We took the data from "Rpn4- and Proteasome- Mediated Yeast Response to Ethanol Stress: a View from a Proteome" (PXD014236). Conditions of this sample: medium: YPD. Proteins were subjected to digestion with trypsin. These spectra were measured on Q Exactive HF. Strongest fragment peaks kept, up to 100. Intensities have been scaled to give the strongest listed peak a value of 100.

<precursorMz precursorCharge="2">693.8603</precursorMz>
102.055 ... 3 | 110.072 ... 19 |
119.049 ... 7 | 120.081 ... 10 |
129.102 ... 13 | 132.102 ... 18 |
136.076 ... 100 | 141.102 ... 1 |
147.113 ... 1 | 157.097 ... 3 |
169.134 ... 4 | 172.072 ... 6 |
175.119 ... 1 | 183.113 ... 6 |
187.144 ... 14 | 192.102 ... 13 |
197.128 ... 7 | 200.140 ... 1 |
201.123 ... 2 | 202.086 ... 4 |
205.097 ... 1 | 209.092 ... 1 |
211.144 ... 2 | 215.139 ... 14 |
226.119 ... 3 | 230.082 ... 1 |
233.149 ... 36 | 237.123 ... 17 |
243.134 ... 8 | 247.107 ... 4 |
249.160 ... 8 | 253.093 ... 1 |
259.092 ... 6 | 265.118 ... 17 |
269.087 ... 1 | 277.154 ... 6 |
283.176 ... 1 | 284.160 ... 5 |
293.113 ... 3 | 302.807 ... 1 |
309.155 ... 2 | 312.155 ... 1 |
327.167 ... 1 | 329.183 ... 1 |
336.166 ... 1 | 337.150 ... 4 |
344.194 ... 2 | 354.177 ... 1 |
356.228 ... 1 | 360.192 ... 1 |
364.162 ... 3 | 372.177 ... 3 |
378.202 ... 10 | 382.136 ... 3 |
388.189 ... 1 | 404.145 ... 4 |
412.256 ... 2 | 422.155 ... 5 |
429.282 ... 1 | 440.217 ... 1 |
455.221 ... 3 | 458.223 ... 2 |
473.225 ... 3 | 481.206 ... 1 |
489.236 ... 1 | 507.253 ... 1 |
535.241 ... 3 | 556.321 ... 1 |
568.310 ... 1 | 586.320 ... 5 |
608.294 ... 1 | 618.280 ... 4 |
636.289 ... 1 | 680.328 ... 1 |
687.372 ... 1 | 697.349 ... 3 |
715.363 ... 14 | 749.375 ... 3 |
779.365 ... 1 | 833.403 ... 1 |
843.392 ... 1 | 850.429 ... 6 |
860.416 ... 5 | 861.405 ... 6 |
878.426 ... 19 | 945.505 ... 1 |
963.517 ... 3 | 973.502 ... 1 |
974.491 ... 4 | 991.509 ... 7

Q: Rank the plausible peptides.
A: KNTLEEYIYTL (confidence 0.99)

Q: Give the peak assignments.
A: 102.055 -> imm. E; 132.102 -> y1; 136.076 -> imm. Y; 215.139 -> y2-H2O; 226.119 -> b2-NH3; 233.149 -> y2; 237.123 -> YT-CO internal; 243.134 -> LE internal; 247.107 -> YT-H2O internal; 249.160 -> YI-CO internal; 259.092 -> EE internal; 265.118 -> YT internal; 277.154 -> YI internal; 293.113 -> EY internal; 327.167 -> b3-NH3; 329.183 -> NTL internal; 344.194 -> b3; 372.177 -> LEE internal; 378.202 -> y3-H2O; 404.145 -> EEY-H2O internal; 422.155 -> EEY internal; 440.217 -> YIY internal; 458.223 -> NTLE internal; 473.225 -> TLEE internal; 535.241 -> LEEY internal; 568.310 -> b5-H2O; 586.320 -> b5; 687.372 -> a6; 697.349 -> b6-H2O; 715.363 -> b6; 850.429 -> a7; 860.416 -> b7-H2O; 861.405 -> b7-NH3; 878.426 -> b7; 963.517 -> a8; 973.502 -> b8-H2O; 974.491 -> b8-NH3; 991.509 -> b8

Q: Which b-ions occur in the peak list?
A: b3, b5, b6, b7 and b8.

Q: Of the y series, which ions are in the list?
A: y1 and y2.

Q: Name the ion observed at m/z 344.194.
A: Ion b3 is the peak at m/z 344.194: the first 3 residues (KNT), charge 1+.

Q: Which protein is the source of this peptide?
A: Heat shock protein homolog SSE1 (SSE1, P32589), residues 571 to 581.